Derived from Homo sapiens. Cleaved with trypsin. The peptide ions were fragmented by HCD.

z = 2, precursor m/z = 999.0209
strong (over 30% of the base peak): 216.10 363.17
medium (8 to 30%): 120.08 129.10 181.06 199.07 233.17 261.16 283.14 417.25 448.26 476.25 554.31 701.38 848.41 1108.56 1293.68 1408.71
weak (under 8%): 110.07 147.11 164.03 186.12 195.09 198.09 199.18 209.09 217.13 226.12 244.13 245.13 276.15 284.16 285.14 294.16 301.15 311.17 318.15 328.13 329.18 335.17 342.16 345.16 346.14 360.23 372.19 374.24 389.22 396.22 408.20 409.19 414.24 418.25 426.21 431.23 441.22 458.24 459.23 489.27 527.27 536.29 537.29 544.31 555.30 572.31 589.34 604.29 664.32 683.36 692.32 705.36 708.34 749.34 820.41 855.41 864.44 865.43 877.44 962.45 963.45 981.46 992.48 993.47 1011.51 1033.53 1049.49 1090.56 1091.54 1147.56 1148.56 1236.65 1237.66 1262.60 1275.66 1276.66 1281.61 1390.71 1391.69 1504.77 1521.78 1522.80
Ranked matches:
  SQFLIN(deam)GKPFYFHGVNK: high, 99%
Modified residues: deamidation on N6; Chemical formula: C96H137N23O24; Backbone bonds with an ion: 15 of 16; Source protein: Beta-glucuronidase (GUSB, P08236); Species: Homo sapiens; Order not shown by the fragments: S1-Q2
Identified fragments:
| m/z | ion |
|---|---|
| 110.07 | imm H |
| 120.08 | imm F |
| 129.10 | y1-18 |
| 147.11 | y1 |
| 186.12 | int(GK) |
| 195.09 | int(HG) |
| 198.09 | b2-18 |
| 199.07 | b2-17 |
| 216.10 | b2 |
| 217.13 | int(PF-28) |
| 244.13 | y2-17 |
| 245.13 | int(PF) |
| 261.16 | y2 |
| 285.14 | int(FH) |
| 294.16 | int(HGV) |
| 301.15 | int(N(deam)GK) |
| 335.17 | a3 |
| 342.16 | int(FHG) |
| 345.16 | b3-18 |
| 346.14 | b3-17 |
| 360.23 | y3 |
| 363.17 | b3 |
| 374.24 | int(FLI) |
| 389.22 | int(QFL) |
| 408.20 | int(PFY) |
| 414.24 | int(IN(deam)GK) |
| 417.25 | y4 |
| 448.26 | a4 |
| 458.24 | b4-18 |
| 459.23 | b4-17 |
| 476.25 | b4 |
| 489.27 | int(FLIN(deam)) |
| 536.29 | int(KPFY) |
| 537.29 | y5-17 |
| 554.31 | y5 |
| 572.31 | b5-17 |
| 589.34 | b5 |
| 692.32 | int(PFYFH) |
| 701.38 | y6 |
| 749.34 | int(PFYFHG) |
| 864.44 | y7 |
| 1011.51 | y8 |
| 1091.54 | y9-17 |
| 1108.56 | y9 |
| 1236.65 | y10 |
| 1237.66 | y10 isotope |
| 1276.66 | y11-17 |
| 1293.68 | y11 |
| 1391.69 | y12-17 |
| 1408.71 | y12 |
| 1504.77 | y13-17 |
| 1521.78 | y13 |